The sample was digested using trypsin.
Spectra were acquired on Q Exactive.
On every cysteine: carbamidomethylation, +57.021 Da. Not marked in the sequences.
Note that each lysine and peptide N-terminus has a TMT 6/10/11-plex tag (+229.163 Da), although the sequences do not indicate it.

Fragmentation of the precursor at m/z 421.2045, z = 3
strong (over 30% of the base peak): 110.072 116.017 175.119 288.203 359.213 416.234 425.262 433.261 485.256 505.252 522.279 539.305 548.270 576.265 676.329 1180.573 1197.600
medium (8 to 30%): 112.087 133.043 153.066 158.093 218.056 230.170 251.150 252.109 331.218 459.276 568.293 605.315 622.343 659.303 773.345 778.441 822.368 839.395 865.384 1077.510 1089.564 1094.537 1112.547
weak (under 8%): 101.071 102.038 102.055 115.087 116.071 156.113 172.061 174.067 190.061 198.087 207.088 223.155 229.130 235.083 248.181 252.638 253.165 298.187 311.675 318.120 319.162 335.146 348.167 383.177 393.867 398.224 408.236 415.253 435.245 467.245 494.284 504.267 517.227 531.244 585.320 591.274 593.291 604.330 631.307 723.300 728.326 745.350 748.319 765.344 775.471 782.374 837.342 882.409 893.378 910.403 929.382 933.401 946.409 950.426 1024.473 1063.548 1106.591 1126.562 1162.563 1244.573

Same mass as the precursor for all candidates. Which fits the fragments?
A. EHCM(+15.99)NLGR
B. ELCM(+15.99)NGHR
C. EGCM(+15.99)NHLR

The answer is EGCM(+15.99)NHLR, option C. b and y ions that find a matching peak: 3 for A, 3 for B and 9 for C.

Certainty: 0.99
Peak annotations: immonium E at 102.055, immonium H at 110.072, immonium R-NH3 at 112.087, immonium C(cam) at 133.043, y(1)-NH3 at 158.093, y(1) at 175.119, internal HL-CO at 223.155, tag ion at 230.170, internal HL at 251.150, internal NH at 252.109, y(2) at 288.203, a(1) at 331.218, b(1) at 359.213, b(2)-H2O at 398.224, y(3)-NH3 at 408.236, b(2) at 416.234, y(3) at 425.262, y(4)-NH3 at 522.279, y(4) at 539.305, a(3) at 548.270, b(3) at 576.265, y(5)-CH4SO at 622.343, precursor 2+ at 631.307, b(4)-CH4SO at 659.303, b(4) at 723.300, b(5)-CH4SO at 773.345, y(6)-CH4SO at 782.374, b(5) at 837.342, y(7)-CH4SO at 839.395, b(6)-CH4SO at 910.403